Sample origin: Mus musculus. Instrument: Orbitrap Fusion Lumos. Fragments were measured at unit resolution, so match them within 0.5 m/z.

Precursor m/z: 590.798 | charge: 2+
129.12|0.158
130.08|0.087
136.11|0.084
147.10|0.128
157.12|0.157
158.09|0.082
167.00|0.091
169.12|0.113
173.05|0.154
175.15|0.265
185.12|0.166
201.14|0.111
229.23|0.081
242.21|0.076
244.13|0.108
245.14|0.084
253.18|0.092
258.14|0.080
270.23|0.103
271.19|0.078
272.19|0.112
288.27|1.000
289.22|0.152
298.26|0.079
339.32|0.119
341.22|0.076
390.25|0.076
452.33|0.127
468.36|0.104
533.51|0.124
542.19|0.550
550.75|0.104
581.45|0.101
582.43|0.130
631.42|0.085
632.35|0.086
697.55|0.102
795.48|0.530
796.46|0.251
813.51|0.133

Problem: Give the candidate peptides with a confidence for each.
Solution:
1. RLS[Phospho]LPMDIR (90%)

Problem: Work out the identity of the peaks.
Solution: [(175.15, "y1+"), (288.27, "y2+"), (631.42, "y5+"), (270.23, "b2+"), (157.12, "y1-H2O+"), (813.51, "y7-H3PO4+"), (253.18, "b2-NH3+"), (339.32, "b3-H3PO4+"), (452.33, "b4-H3PO4+"), (795.48, "b7-H3PO4+"), (129.12, "a1+"), (242.21, "a2+"), (542.19, "precursor-H3PO4++"), (796.46, "b7-H3PO4+ iso1")]

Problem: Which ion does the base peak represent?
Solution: The peak at m/z 288.27 is assigned to y2+, which represents the last 2 residues (IR), charge 1+.

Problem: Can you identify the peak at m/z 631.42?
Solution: The ion y5+ accounts for m/z 631.42: the last 5 residues (PMDIR), charge 1+.

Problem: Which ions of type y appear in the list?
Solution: y1, y2 and y5.

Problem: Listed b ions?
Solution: b2.